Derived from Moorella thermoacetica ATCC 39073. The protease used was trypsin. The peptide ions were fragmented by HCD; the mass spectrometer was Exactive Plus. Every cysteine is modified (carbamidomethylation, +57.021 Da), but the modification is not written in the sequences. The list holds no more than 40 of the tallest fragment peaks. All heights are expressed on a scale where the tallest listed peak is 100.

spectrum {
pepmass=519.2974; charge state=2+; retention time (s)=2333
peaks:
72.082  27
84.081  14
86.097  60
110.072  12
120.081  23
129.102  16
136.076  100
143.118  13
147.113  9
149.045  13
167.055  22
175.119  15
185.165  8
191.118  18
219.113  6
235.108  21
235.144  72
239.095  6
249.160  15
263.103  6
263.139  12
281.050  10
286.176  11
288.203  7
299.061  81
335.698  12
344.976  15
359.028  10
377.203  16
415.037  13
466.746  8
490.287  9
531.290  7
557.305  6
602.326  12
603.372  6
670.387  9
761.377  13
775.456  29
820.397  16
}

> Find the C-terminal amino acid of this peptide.
Lysine (K)

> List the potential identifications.
YVTAIITEK
Probability correct: 0.99

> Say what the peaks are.
y1 +K: 147.113
y3 +TE: 377.203
y4 +I: 490.287
y5 +I: 603.372
y7 +TA: 775.456
b2 +YV: 263.139
y1-H2O: 129.102
a2: 235.144
int TAI: 286.176
V immonium: 72.082
K-NH3 immonium: 84.081
L/I immonium: 86.097
Y immonium: 136.076

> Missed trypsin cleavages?
It has none.